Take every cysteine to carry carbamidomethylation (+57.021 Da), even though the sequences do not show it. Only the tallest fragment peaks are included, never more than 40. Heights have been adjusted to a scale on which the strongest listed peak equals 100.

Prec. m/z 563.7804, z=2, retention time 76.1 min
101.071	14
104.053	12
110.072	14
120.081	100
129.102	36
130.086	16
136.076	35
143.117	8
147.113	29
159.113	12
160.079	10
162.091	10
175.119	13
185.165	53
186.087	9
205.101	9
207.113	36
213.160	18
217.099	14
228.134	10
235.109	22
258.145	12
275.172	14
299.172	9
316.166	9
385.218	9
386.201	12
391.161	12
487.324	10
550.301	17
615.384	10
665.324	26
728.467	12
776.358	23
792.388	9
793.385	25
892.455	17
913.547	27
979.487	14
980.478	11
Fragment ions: 147.113 [y1], 275.172 [y2], 550.301 [y4], 665.324 [y5], 793.385 [y6], 892.455 [y7], 979.487 [y8], 235.109 [b2], 129.102 [y1-H2O], 130.086 [y1-NH3], 258.145 [y2-NH3], 385.218 [y3-H2O], 386.201 [y3-NH3], 776.358 [y6-NH3], 217.099 [b2-H2O], 316.166 [b3-H2O], 207.113 [a2], 228.134 [internal VQ], 391.161 [internal QDF], 101.071 [immonium Q], 120.081 [immonium F]
Proposed sequence: FSVQDFQQK (firm, 99%)
Modified residues: none
Theoretical neutral mass: 1125.5455 Da
Error: +0.7 ppm
Share of listed intensity explained: 62%
Bonds covered: 7 of 8
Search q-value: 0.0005
Stretches of unproven order: F6-Q7

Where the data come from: The sample was taken from Dreissena rostriformis bugensis. Experimental condition: material: digestive gland. The digestion used trypsin. Spectra were acquired on Q Exactive HF-X.